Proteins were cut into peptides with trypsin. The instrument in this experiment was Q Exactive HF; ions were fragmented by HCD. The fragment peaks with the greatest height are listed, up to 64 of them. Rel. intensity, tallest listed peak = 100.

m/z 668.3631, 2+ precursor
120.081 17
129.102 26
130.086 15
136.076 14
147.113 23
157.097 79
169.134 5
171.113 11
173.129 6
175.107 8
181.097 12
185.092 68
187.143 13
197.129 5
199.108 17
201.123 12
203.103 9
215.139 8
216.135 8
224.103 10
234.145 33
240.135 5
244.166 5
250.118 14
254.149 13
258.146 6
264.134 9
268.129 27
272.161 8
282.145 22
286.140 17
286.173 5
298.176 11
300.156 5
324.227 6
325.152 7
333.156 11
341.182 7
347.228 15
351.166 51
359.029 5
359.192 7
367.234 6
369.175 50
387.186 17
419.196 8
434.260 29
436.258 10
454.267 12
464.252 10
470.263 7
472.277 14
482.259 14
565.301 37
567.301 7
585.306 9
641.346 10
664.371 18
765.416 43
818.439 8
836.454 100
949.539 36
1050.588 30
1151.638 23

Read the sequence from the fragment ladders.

The precursor ion (m/z 668.3631, charge 2+) has a neutral mass of 1334.712 Da.

y ladder (C-terminus first), start = water + proton (19.018):
y1 147.113: +128.095 = K
y2 234.145: +87.032 = S
y3 347.228: +113.083 = L/I
y4 434.260: +87.032 = S
y5 565.301: +131.041 = M
y6 664.371: +99.070 = V
y7 765.416: +101.045 = T
y8 836.454: +71.038 = A
y9 949.539: +113.085 = L/I
y10 1050.588: +101.049 = T
y11 1151.638: +101.050 = T
From the last y ion to the intact peptide (MH+): 184.08 = tentatively P + S, order unknown

The b ladder begins at 1.007 (a proton) and is read from the N-terminus:
b2 185.092: +184.085 = tentatively P + S, order unknown
b3 286.140: +101.048 = T
b4 387.186: +101.046 = T

What the steps support is <gap 184.085>TTLATVMSLSK; they leave the rest open. Read L as L or I.

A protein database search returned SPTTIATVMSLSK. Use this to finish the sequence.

184.085 Da is SP, whose residues add up to 184.085.
Peptide mass: 1334.712 Da (calculated).

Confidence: confident
Peaks accounted for: {"147.113": "y1", "234.145": "y2", "347.228": "y3", "434.260": "y4", "565.301": "y5", "664.371": "y6", "765.416": "y7", "836.454": "y8", "949.539": "y9", "1050.588": "y10", "1151.638": "y11", "185.092": "b2", "286.140": "b3", "387.186": "b4", "129.102": "y1-H2O", "130.086": "y1-NH3", "216.135": "y2-H2O", "818.439": "y8-H2O", "268.129": "b3-H2O", "369.175": "b4-H2O", "482.259": "b5-H2O", "157.097": "a2", "258.146": "a3", "359.192": "a4", "171.113": "int. PT-CO", "173.129": "int. TV-CO", "175.107": "int. TT-CO", "181.097": "int. PT-H2O", "187.143": "int. TI-CO", "197.129": "int. TI-H2O", "199.108": "int. PT", "201.123": "int. TV", "203.103": "int. TT", "215.139": "int. TI", "254.149": "int. ATV-H2O", "272.161": "int. ATV", "282.145": "int. PTT-H2O", "286.173": "int. TIA", "300.156": "int. PTT", "419.196": "int. TVMS"}